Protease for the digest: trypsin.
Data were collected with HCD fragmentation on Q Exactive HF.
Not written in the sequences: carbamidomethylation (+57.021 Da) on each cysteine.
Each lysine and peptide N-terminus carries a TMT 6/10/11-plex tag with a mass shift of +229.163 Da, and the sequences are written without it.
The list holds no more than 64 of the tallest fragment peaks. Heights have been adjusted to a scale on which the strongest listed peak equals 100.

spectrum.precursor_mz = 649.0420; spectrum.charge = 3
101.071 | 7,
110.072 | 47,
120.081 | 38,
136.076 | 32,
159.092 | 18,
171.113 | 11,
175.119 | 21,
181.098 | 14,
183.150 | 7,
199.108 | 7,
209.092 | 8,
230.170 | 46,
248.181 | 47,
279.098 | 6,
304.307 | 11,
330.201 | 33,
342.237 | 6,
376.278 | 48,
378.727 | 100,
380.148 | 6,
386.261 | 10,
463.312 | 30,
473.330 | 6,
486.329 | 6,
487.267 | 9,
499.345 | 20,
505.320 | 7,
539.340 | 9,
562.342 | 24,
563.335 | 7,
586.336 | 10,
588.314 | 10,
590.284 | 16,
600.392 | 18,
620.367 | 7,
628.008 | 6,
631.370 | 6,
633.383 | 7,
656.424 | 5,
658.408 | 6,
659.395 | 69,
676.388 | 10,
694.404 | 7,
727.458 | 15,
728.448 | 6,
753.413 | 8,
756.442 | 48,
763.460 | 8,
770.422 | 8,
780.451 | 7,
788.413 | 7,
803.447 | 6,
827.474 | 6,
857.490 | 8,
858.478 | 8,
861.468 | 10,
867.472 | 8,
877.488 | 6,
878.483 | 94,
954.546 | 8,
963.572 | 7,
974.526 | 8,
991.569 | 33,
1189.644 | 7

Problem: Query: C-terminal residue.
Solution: K = lysine.

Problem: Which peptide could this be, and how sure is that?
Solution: GVITYDLPTPPGEK (prob. 99%)

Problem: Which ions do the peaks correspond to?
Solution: 378.727 y5++, 878.483 b6+, 659.395 y4+, 756.442 y5+, 376.278 y1+, 230.170 cleaved tag, 991.569 b7+, 330.201 y4++, 136.076 Imm-Y, 562.342 y3+, 499.345 b3+, 600.392 b4+, 181.098 internal PT-H2O, 171.113 internal PT-CO, 386.261 b2+, 857.490 y6+, 954.546 y7+, 763.460 b5+, 963.572 a7+, 199.108 internal PT, 505.320 y2+, 380.148 internal TYD, 279.098 internal YD

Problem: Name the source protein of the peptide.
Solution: Valine--tRNA ligase (Vars1, Q04462), residues 276 to 289 (shared; other genes: 1).

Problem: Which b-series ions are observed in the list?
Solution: b2, b3, b4, b5, b6 and b7.

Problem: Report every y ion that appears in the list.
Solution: y1, y2, y3, y4, y5, y6 and y7.

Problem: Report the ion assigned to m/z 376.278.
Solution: Assignment for m/z 376.278: y1+, i.e. the last residue (K), charge 1+.